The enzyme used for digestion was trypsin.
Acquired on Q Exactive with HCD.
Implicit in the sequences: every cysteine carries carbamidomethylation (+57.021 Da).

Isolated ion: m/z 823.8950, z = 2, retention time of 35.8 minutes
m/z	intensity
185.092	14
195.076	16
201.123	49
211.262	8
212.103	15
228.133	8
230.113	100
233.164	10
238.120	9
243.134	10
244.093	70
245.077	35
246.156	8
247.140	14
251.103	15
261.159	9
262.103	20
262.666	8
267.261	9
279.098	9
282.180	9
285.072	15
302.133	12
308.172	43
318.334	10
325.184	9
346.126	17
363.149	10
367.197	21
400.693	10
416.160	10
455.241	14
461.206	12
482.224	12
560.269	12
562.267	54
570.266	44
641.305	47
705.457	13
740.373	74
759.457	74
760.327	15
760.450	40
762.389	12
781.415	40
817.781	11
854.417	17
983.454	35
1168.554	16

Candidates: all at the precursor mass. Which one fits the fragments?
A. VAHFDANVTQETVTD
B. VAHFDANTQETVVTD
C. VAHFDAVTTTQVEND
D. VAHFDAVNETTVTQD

Answer: D
How many b and y ions does each candidate match? 5 for A, 4 for B, 5 for C and 9 for D.

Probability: 90%
Explained peaks:
  262.103 y2+
  363.149 y3+
  308.172 b3+
  455.241 b4+
  570.266 b5+
  641.305 b6+
  740.373 b7+
  854.417 b8+
  983.454 b9+
  244.093 y2-H2O+
  245.077 y2-NH3+
  346.126 y3-NH3+